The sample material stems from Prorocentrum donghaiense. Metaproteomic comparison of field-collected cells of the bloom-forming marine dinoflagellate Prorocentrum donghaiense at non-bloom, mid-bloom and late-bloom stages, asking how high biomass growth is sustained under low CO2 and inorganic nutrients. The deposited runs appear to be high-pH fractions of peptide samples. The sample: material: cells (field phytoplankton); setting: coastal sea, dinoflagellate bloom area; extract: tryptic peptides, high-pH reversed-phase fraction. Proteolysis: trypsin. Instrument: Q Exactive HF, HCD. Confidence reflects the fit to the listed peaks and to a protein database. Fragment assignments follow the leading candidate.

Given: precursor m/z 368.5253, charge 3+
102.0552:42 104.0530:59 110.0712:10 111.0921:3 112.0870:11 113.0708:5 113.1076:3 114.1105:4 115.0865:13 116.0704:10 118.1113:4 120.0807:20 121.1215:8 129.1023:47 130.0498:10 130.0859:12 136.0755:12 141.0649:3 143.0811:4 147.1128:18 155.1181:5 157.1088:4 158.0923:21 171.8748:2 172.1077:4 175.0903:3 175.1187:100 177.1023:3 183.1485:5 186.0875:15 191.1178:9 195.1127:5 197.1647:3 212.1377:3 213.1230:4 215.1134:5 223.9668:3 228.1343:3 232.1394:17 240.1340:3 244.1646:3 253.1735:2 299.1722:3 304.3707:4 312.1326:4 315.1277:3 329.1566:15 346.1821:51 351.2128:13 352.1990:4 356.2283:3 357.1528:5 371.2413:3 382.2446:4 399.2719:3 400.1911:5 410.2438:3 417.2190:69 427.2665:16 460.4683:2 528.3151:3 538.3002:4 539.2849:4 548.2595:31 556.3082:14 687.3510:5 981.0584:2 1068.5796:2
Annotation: 102.0552 [E immonium]; 104.0530 [M immonium]; 112.0870 [R-NH3 immonium]; 157.1088 [y1-H2O]; 158.0923 [y1-NH3]; 175.1187 [y1]; 186.0875 [internal NA]; 215.1134 [y2-NH3]; 228.1343 [internal LN]; 232.1394 [y2]; 299.1722 [internal LNA]; 315.1277 [internal NAE]; 329.1566 [y3-NH3]; 346.1821 [y3]; 356.2283 [b3]; 399.2719 [a4]; 400.1911 [y4-NH3]; 417.2190 [y4]; 427.2665 [b4]; 528.3151 [a5]; 538.3002 [b5-H2O]; 539.2849 [b5-NH3]; 548.2595 [y5]; 556.3082 [b5]; 687.3510 [b6]
Sequence: KLNAEMANGR - high
PTMs: none
Theoretical neutral mass: 1102.5553 Da
Precursor mass error: -1.1 ppm
Explained intensity: 64%
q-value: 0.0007
Measured neutral mass: 1102.554 Da
Stretches of unproven order: K1-N3